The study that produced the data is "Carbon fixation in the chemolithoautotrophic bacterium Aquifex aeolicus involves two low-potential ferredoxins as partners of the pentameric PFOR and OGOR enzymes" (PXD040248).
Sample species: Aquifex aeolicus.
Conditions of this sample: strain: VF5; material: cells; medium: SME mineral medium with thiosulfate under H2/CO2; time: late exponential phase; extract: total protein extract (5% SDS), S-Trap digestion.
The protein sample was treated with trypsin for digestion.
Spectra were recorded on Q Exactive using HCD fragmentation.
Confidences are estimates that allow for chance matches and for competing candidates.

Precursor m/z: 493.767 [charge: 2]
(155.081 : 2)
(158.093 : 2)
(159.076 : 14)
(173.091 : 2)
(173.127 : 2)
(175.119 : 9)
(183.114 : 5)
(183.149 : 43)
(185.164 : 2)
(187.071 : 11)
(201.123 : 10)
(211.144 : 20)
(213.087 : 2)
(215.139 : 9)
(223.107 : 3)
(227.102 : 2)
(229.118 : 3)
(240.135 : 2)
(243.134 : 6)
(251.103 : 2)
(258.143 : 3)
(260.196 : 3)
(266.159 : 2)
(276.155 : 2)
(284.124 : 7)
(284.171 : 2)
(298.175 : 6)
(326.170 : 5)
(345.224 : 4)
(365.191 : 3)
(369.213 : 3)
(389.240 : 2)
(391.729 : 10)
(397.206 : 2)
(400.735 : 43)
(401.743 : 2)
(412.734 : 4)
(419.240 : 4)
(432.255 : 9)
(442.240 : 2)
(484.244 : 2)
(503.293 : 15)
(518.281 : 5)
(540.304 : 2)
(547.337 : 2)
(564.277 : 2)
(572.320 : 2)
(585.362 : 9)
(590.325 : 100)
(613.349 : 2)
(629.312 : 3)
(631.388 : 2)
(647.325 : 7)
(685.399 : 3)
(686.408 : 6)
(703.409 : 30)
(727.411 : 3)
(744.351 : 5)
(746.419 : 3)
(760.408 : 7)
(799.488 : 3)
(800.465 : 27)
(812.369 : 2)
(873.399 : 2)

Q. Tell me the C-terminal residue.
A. Arginine [R].

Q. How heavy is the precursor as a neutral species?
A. That works out to 985.519 Da: (m/z − 1.00728) × 2.

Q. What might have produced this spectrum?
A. ADPLSASGIR
Reliability: 99%

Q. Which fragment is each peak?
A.
175.119: y1
345.224: y3
432.255: y4
503.293: y5
590.325: y6
703.409: y7
800.465: y8
400.735: y8²⁺
187.071: b2
284.124: b3
397.206: b4
484.244: b5
158.093: y1-NH3
572.320: y6-H2O
685.399: y7-H2O
391.729: y8-H2O²⁺
159.076: a2
369.213: a4
173.127: LS-CO internal
183.114: LS-H2O internal
183.149: PL-CO internal
201.123: LS internal
211.144: PL internal
213.087: DP internal
240.135: SGI-H2O internal
258.143: SGI internal
298.175: PLS internal
326.170: DPL internal

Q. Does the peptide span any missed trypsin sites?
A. There are none.

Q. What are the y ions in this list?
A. y1, y3, y4, y5, y6, y7 and y8.

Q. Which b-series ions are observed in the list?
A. b2, b3, b4 and b5.

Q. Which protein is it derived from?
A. tRNA (guanine(26)-N(2)/guanine(27)-N(2))-dimethyltransferase (trm1, O67010), residues 57 to 66.